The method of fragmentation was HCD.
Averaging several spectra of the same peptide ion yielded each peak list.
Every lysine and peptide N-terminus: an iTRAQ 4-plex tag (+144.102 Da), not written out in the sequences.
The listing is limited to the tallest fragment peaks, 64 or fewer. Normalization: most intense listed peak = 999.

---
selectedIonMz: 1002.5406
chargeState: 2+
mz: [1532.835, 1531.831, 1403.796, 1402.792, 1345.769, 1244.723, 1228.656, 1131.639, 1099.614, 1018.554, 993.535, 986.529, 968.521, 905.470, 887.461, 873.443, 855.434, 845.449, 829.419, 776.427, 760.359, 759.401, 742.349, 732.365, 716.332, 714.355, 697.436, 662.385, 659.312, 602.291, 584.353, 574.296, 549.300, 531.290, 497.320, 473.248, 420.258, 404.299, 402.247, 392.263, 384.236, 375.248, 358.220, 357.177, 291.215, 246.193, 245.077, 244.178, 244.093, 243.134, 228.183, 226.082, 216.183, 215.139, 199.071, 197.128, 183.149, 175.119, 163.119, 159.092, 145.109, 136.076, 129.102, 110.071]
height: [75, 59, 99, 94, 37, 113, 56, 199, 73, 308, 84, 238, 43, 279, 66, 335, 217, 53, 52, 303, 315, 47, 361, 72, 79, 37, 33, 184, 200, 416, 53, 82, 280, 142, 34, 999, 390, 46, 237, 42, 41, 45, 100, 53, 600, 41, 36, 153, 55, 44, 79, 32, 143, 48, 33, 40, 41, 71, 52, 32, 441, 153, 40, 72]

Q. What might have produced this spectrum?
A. VNDEGTLLLENLEEK, probability 0.99

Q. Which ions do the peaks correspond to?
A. y1+ (291.215); y2+ (420.258); y3+ (549.300); y4+ (662.385); y5+ (776.427); y6+ (905.470); y7+ (1018.554); y8+ (1131.639); y9+ (1244.723); y10+ (1345.769); y11+ (1402.792); y12+ (1531.831); b1+ (244.178); b2+ (358.220); b3+ (473.248); b4+ (602.291); b5+ (659.312); b6+ (760.359); b7+ (873.443); b8+ (986.529); b9+ (1099.614); b10+ (1228.656); y2-H2O+ (402.247); y3-H2O+ (531.290); y5-NH3+ (759.401); y6-H2O+ (887.461); b6-H2O+ (742.349); b7-H2O+ (855.434); b8-H2O+ (968.521); a1+ (216.183); a4+ (574.296); a6+ (732.365); a7+ (845.449); precursor-H2O++ (993.535); int TL-H2O (197.128); int TL (215.139); int EN-H2O (226.082); int LE (243.134); int EN (244.093); int DE (245.077); int LEN (357.177); intact tag (145.109); y11+ isotope (1403.796); y12+ isotope (1532.835)